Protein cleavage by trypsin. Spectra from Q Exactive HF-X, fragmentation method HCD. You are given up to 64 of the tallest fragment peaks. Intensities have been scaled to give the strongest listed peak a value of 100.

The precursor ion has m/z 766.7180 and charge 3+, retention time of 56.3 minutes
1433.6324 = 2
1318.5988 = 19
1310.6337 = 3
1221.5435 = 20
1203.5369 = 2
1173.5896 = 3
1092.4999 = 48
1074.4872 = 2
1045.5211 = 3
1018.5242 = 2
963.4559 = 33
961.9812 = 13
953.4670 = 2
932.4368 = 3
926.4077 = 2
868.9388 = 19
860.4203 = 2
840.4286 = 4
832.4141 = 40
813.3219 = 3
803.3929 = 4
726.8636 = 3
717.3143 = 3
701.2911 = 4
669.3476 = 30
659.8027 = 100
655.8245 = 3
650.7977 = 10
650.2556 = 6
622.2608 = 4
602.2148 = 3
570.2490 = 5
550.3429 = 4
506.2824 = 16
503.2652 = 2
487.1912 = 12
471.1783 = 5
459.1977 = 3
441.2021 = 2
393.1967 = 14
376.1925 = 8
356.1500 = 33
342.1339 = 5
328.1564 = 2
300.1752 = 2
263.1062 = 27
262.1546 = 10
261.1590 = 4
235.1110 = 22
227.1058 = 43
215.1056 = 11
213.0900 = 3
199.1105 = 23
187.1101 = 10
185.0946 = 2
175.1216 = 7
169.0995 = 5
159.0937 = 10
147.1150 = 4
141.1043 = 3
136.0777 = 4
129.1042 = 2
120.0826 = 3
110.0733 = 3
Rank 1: DFLWGGAVAAHQLEGGWNQGGK (99%)
Elemental formula: C104H148N30O30; Calculated monoisotopic mass: 2297.0978 Da; Bond coverage: 13 of 21; Measured neutral mass: 2297.132 Da
Marked peaks:
Imm-H 110.07
Imm-F 120.08
y1-H2O 129.10
y1 147.12
Imm-W 159.09
y2-NH3 187.11
a2 235.11
y3 261.16
b2 263.11
b3 376.19
y5 503.27
y12++ 655.82
y14++ 726.86
y8 803.39
y17++ 840.43
y18-NH3++ 860.42
y18++ 868.94
y9 932.44
y19-NH3++ 953.47
y19++ 961.98
y20++ 1018.52
y10 1045.52
y11 1173.59
y12 1310.63
Probable second peptide in the scan: VDPEEMYYLMSR/2 at m/z 766.85, with y1 175.12, b2 215.11, y2 262.15, y3 393.20, b4 441.20, y4 506.28, b5 570.25, y5 669.35, b6 701.29, y6 832.41, y7 963.46, y8 1092.50, y9 1221.54, y10 1318.60, y11 1433.63